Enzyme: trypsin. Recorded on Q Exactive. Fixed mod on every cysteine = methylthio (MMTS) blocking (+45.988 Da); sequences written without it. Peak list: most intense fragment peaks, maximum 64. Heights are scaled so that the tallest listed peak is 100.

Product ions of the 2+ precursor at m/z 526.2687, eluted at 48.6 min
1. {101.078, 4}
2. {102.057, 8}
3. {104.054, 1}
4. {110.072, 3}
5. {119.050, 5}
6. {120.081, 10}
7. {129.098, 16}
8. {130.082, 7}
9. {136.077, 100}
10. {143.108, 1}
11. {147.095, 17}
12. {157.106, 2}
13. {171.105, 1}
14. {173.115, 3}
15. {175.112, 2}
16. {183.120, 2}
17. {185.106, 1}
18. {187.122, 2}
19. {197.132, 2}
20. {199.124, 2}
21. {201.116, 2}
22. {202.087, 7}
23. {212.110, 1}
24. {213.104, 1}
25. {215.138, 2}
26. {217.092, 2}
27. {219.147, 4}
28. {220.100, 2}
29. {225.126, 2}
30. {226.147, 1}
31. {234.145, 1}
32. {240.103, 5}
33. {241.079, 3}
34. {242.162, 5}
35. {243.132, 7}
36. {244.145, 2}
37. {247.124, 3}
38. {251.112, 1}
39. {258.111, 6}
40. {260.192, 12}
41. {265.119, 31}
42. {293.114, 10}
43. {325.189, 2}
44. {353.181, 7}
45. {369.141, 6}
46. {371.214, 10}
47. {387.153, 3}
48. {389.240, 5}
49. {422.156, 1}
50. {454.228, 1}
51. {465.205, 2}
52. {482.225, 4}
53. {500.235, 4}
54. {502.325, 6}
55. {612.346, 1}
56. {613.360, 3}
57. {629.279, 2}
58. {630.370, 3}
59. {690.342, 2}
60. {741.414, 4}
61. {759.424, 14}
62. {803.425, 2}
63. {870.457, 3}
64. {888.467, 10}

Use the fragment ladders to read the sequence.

Precursor m/z 526.2687, charge 2+, neutral mass 1050.523 Da.

y series, read from the C-terminus, starting from water plus a proton (19.018):
y2 260.192: +241.174 = a gap that could be K + L/I
y3 389.240: +129.048 = E
y4 502.325: +113.085 = L/I
y6 759.424: +257.099 = a gap that could be A + W, or E + Q
y7 888.467: +129.043 = E
The last y ion falls 163.06 short of MH+, which corresponds to Y

b ions, from the N-terminus, starting at a proton (1.007):
b2 293.114: +292.107 = a gap that could be E + Y
b3 422.156: +129.042 = E

Across the two ladders, b 422.156 to the complement of y 502.325: 128.06 = Q

Putting the steps together: YEEQLE[241.174]. This is not a full sequence. Mass does not tell L from I, so L stands for either.

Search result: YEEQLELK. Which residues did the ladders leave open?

The gap of 241.174 is LK, calculated 241.179.
Calculated mass 1050.523 Da; observed 1050.523 Da.

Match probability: 99%
Annotated peaks: [(136.08, "immonium Y"), (265.12, "a2"), (759.42, "y6"), (260.19, "y2"), (888.47, "y7"), (371.21, "y6-H2O++"), (293.11, "b2"), (102.06, "immonium E"), (243.13, "int. LE"), (369.14, "int. EEQ-H2O"), (502.33, "y4"), (389.24, "y3"), (500.24, "int. EEQL"), (741.41, "y6-H2O"), (613.36, "y5-NH3"), (870.46, "y7-H2O"), (387.15, "int. EEQ"), (215.14, "int. LE-CO"), (422.16, "b3")]